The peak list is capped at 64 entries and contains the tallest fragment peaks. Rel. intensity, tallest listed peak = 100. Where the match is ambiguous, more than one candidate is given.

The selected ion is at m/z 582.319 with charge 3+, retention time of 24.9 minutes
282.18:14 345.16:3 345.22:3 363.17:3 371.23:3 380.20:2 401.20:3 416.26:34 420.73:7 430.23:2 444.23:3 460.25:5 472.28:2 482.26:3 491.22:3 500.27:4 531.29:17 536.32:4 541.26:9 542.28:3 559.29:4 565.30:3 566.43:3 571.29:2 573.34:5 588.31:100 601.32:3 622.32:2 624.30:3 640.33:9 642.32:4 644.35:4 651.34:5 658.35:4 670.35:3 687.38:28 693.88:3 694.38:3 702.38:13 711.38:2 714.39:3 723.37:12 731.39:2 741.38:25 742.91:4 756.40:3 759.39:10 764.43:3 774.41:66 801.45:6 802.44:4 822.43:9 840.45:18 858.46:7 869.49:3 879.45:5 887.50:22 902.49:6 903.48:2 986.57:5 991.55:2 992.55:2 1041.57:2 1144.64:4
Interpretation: VTVAETGTVLSVGDGIAR - confident
PTMs: none | Calculated monoisotopic mass: 1743.9367 Da | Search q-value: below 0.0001 | Taxon: Myxococcus xanthus
Interpreted peaks:
  282.18 b3-H2O
  401.20 int TVAE
  416.26 y4
  472.28 a5
  482.26 b5-H2O
  500.27 b5
  531.29 y5
  571.29 y6-NH3
  588.31 y6
  601.32 b6
  640.33 b7-H2O
  658.35 b7
  670.35 y7-NH3
  687.38 y7
  731.39 a8
  741.38 b8-H2O
  756.40 y8-H2O
  759.39 b8
  774.41 y8
  840.45 b9-H2O
  858.46 b9
  869.49 y9-H2O
  887.50 y9
  986.57 y10
  1144.64 y12

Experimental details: The biological material was derived from Myxococcus xanthus. Sample conditions: material: cells; treatment: biotin 100 µM and cephalexin 35 µg/ml; time: 4 h; medium: 1% CTT liquid medium; extract: streptavidin enrichment of biotinylated proteins, on-bead tryptic digest. The sample was digested using trypsin. Note that the data were acquired on Orbitrap Exploris 480 with HCD fragmentation.